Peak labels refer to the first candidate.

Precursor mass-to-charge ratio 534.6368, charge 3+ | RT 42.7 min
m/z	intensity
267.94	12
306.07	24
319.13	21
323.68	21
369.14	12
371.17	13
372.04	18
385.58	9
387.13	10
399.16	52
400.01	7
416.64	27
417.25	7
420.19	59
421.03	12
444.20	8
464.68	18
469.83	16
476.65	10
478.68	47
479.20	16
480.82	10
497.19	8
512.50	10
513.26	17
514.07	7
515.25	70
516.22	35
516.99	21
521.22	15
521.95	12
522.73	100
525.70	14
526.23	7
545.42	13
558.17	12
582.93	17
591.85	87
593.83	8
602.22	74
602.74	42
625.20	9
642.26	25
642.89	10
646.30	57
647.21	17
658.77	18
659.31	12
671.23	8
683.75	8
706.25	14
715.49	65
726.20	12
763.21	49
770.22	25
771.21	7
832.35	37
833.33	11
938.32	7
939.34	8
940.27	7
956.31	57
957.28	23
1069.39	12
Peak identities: 319.13 y3; 420.19 y4; 646.30 y6; 323.68 y6++; 832.35 y7; 416.64 y7++; 480.82 y8++; 545.42 y9++; 602.22 y10++; 658.77 y11++; 715.49 y12++; 399.16 b4; 513.26 b5; 642.26 b6; 770.22 b7; 385.58 b7++; 956.31 b8; 478.68 b8++; 1069.39 b9; 591.85 b10++; 515.25 y5-H2O; 625.20 b6-NH3; 938.32 b8-H2O; 939.34 b8-NH3; 469.83 b8-H2O++; 526.23 b9-H2O++; 582.93 b10-H2O++; 683.75 b12-H2O++; 371.17 a4; 400.01 b4 isotope; 421.03 y4 isotope; 514.07 b5 isotope; 647.21 y6 isotope; 771.21 b7 isotope; 833.33 y7 isotope; 957.28 b8 isotope
Proposed sequence: ATLINEQWLLTTAK (confidence 0.99)
PTMs: none
Elemental formula: C73H120N18O22
Error: +3.8 ppm
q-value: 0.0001
Cleavage: one end was not made by the enzyme

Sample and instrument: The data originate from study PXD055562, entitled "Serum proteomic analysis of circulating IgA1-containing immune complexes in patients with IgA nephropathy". Derived from Homo sapiens. The proteins had been digested by trypsin. Instrument | LTQ Orbitrap Velos. Expect fragment mass errors of up to 0.5 m/z.